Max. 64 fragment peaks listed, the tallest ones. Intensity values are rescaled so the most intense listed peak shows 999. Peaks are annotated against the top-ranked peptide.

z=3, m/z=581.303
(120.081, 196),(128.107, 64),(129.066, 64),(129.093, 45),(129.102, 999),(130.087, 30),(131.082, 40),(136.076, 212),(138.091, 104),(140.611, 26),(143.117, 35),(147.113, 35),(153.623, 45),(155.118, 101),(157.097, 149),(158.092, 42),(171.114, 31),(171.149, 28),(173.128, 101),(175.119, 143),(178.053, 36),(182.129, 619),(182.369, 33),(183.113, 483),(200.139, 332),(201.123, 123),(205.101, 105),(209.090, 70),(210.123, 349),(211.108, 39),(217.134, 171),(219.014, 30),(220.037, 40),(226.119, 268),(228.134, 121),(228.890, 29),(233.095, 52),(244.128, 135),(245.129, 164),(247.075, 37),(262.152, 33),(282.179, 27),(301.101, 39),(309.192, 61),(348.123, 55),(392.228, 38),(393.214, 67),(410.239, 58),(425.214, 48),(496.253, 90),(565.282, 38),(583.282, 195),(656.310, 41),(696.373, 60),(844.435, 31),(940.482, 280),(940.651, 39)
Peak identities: y1 +R = 175.119; y2 +S = 262.152; y3 +Y = 425.214; y4 +A = 496.253; y5 +S = 583.282; y6 +L = 696.373; y8 +PF = 940.482; b2 +QV = 228.134; y1-17 = 158.092; y2-17 = 245.129; y5-18 = 565.282; b2-18 = 210.123; b2-17 = 211.108; b3-18 = 309.192; b4-18 = 410.239; b6-18 = 656.310; a2 = 200.139; int TMD = 348.123; immonium F = 120.081; immonium Y = 136.076
Proposed peptide: QVVTMDKPFLSAYSR
Conf.: 99%
Modified residues: none; Intensity explained: 37%; Cleavages seen: 8 of 14; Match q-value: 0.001; Neutral mass: 1740.887 Da; Residues whose order the peaks leave open: Q1-V2, V3-K7, P8-F9

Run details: The study's record names Aeromonas bestiarum and Aeromonas rivuli. Recorded for this sample: strain: DSM 13956; material: culture supernatant (secretome); medium: M9 minimal medium with amorphous chitin 0.5 g/L. Proteins were digested with trypsin. Instrument: Q Exactive HF (fragmentation by HCD).